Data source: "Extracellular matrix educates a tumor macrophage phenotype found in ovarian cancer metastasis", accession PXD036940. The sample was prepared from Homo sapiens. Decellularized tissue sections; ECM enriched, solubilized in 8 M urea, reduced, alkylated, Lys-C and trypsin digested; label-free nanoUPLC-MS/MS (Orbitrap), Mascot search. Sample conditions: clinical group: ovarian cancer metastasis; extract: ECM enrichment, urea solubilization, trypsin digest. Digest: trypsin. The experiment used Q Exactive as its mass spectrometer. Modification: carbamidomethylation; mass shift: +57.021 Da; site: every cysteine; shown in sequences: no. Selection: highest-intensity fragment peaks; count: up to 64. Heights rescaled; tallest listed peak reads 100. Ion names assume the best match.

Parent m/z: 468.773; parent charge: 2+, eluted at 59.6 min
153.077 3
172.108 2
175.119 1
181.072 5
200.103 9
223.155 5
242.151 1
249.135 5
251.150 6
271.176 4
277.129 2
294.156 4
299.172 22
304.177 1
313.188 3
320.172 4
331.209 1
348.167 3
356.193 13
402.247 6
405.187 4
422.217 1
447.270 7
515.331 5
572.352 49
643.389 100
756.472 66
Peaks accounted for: 175.119 y(1) +R; 331.209 y(3) +VG; 402.247 y(4) +A; 515.331 y(5) +L; 572.352 y(6) +G; 643.389 y(7) +A; 756.472 y(8) +L; 181.072 b(1) +[+43.0058]-H; 294.156 b(2) +L; 422.217 b(4) +AG; 153.077 a(1); 242.151 int(LAG); 313.188 int(AGLA)
Best match: [+43.0058]-HLAGLAVGR - 0.90
Mods: carbamylation on the N-terminus
Theoretical neutral mass: 935.5301 Da
Bonds covered: 7 of 8
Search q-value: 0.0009
Source protein: EMILIN-1 (EMILIN1, Q9Y6C2)
Species: Homo sapiens
Precursor neutral mass: 935.531 Da
Residues the ladder does not order: V7-G8